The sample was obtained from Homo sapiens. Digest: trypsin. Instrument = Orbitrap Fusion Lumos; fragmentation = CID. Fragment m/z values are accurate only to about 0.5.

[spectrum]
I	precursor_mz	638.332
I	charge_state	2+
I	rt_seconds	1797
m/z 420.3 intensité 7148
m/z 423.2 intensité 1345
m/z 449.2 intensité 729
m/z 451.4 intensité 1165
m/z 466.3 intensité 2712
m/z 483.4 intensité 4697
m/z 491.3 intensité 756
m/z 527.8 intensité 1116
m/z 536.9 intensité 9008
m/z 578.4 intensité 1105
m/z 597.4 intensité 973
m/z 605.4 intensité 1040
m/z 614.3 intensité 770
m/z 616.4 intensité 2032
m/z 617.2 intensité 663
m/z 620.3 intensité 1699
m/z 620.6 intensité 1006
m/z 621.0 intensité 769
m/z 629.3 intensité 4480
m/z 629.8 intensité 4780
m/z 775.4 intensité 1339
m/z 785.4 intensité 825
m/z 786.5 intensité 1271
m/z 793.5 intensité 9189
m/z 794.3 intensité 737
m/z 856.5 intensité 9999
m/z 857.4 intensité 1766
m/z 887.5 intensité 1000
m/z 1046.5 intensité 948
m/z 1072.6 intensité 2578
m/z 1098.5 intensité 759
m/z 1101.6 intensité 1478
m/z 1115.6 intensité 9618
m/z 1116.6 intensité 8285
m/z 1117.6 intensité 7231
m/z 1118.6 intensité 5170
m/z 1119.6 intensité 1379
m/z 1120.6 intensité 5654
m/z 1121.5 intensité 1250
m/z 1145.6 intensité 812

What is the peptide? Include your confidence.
{"(+304.21)-DASTNPPNR": 0.99}

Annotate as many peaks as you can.
b1 420.3; y4-NH3 466.3; y4 483.4; b2 491.3; b3 578.4; y5 597.4; parent-H2O^2+ 629.3; b5-H2O 775.4; y7 785.4; b5 793.5; y8 856.5; y8 13C 857.4; b8 1101.6

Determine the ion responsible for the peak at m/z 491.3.
The peak at m/z 491.3 is b2: the first 2 residues (DA), charge 1+.

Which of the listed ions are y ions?
y4, y5, y7 and y8.

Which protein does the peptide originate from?
Pericentriolar material 1 protein (PCM1, Q15154), residues 155 to 163.